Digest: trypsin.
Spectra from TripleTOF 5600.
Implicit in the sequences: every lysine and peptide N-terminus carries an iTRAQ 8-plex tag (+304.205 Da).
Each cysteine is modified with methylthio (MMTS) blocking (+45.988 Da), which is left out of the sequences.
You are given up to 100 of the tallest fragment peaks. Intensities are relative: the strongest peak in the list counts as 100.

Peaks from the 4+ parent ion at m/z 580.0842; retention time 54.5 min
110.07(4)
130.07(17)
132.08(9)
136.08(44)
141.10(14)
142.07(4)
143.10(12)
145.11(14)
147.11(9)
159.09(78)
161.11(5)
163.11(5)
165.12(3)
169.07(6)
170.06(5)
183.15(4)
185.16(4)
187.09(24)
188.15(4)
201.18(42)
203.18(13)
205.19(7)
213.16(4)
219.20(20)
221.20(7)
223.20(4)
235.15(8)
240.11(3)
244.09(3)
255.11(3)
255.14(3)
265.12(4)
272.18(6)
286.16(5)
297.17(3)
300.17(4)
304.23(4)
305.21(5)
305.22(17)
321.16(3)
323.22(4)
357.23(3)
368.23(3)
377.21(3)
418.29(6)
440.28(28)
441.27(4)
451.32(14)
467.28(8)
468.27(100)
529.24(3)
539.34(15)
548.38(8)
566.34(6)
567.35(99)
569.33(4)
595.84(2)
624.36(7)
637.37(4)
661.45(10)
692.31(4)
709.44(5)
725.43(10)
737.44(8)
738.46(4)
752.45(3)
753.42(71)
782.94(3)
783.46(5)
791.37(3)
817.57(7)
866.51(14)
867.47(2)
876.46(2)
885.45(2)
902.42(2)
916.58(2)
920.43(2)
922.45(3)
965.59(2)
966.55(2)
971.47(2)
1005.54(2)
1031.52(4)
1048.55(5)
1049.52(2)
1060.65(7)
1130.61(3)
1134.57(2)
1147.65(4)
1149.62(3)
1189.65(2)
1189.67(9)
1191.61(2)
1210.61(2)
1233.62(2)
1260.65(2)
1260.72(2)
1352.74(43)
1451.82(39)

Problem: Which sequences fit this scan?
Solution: {"YVWLVYEQDRPLK": "near certain, 99%"}

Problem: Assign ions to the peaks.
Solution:
ion	m/z
y1	451.32
y3	661.45
y4	817.57
y6	1060.65
y7	1189.67
y8	1352.74
y9	1451.82
y10++	782.94
b1	468.27
b2	567.35
b3	753.42
b4	866.51
b5	965.59
y11-NH3++	867.47
a1	440.28
a2	539.34
a3	725.43
int. QD	244.09
int. WL-CO	272.18
int. WL	300.17
imm(Y)	136.08
imm(W)	159.09
cleaved tag	305.21

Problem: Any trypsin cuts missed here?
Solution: No site was missed.

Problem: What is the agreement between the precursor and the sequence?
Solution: The calculated m/z comes out at 580.0846, for an error of -0.6 ppm.